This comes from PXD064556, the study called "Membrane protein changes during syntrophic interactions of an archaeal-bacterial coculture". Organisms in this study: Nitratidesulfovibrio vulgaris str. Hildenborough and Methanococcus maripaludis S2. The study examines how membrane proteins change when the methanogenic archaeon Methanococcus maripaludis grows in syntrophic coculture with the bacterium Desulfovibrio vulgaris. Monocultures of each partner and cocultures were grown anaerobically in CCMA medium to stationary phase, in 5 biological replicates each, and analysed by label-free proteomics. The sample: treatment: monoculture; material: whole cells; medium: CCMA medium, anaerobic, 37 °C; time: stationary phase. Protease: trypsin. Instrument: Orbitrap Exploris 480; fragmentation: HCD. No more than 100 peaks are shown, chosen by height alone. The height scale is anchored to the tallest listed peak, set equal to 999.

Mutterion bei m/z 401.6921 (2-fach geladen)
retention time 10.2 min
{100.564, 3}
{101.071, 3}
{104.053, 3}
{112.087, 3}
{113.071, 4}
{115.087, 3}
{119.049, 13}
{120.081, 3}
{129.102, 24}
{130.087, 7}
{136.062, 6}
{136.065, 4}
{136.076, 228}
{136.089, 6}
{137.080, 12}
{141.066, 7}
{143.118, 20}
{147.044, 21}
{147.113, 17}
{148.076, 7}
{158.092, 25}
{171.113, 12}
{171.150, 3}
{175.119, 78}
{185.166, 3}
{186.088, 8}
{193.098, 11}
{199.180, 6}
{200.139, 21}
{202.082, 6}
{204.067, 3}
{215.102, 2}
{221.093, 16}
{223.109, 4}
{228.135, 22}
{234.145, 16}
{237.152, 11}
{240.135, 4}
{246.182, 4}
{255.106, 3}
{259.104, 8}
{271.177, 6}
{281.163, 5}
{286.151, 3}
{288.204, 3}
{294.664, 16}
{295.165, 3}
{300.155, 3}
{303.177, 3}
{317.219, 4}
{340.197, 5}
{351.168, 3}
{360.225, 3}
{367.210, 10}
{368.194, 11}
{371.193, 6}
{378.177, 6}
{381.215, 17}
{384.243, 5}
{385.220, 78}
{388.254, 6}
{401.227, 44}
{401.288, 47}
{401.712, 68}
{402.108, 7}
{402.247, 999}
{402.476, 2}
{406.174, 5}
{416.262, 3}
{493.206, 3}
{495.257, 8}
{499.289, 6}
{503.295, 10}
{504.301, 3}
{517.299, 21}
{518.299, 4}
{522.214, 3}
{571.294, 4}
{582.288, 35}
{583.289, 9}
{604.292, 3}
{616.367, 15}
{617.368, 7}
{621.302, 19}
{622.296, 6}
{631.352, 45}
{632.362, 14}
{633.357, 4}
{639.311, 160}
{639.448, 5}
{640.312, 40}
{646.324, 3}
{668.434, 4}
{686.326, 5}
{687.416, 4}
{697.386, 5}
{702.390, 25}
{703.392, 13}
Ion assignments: imm. F = 120.081, y1-H2O = 129.102, y1-NH3 = 130.087, imm. Y = 136.076, imm. Y M+1 = 137.080, y1 = 147.113, a2 = 193.098, int(SN) = 202.082, b2 = 221.093, y2 = 234.145, int(GSN) = 259.104, y3 = 381.215, int(GSNF) = 406.174, y4 = 495.257, y5 = 582.288, y5 M+1 = 583.289, y6-H2O = 621.302, y6 = 639.311, y6 M+1 = 640.312
Best candidate: YGSNFSK [firm]
Modifications: none; Theoretical neutral mass: 801.3657 Da; Error: +4.9 ppm; Intensity explained: 25%; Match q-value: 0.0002; Source protein: Possible methyltransferase related protein (MMP1717, Q6LWJ2); Taxon: Methanococcus maripaludis; Order not fixed by the main ion series: none
Probable co-eluting peptide: VAGASLGAR, 2+, precursor 401.23. Ions: b2 = 171.113, y1 = 175.119, b3 = 228.135, y3 = 303.177, y4 = 416.262, b6 = 499.289, y5 = 503.295, y7 = 631.352, y8 = 702.390